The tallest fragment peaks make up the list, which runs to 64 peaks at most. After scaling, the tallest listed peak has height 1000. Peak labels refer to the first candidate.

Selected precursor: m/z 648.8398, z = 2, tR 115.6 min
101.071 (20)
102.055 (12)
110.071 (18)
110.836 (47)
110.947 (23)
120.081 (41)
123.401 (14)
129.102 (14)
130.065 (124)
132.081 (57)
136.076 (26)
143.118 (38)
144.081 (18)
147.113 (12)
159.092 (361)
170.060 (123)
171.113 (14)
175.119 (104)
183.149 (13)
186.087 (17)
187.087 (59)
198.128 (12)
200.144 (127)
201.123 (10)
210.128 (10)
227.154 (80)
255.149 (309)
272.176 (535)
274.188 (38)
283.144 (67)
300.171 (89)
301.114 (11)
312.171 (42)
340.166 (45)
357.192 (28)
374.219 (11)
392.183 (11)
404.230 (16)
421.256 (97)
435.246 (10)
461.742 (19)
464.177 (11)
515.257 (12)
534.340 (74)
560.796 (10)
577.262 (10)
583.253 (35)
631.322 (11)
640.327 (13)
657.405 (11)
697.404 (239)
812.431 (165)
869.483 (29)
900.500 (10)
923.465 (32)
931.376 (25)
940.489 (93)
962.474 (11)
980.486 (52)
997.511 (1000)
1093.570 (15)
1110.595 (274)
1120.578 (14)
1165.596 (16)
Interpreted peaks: 101.071 -> immonium Q, 120.081 -> immonium F, 136.076 -> immonium Y, 143.118 -> int LG-28, 159.092 -> immonium W, 171.113 -> int LG, 175.119 -> y1, 186.087 -> int GQ, 272.176 -> a2, 274.188 -> y2, 300.171 -> b2, 301.114 -> int GQD, 357.192 -> b3, 392.183 -> int DYI, 404.230 -> y3-17, 421.256 -> y3, 461.742 -> y7-18(2+), 464.177 -> int GQDY, 534.340 -> y4, 583.253 -> b5-17, 640.327 -> precursor-17(2+), 697.404 -> y5, 812.431 -> y6, 923.465 -> y7-17, 940.489 -> y7, 980.486 -> y8-17, 997.511 -> y8, 1093.570 -> y9-17, 1110.595 -> y9
Best match: WLGQDYIFVR - 0.50 / WLGQDYLFVR - 0.50

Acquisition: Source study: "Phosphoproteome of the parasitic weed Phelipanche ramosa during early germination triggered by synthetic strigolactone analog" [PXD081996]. Sample conditions: organism: Phelipanche ramosa; material: seeds. The peptides result from digestion with trypsin. Run on Orbitrap Exploris 240, fragmented with HCD.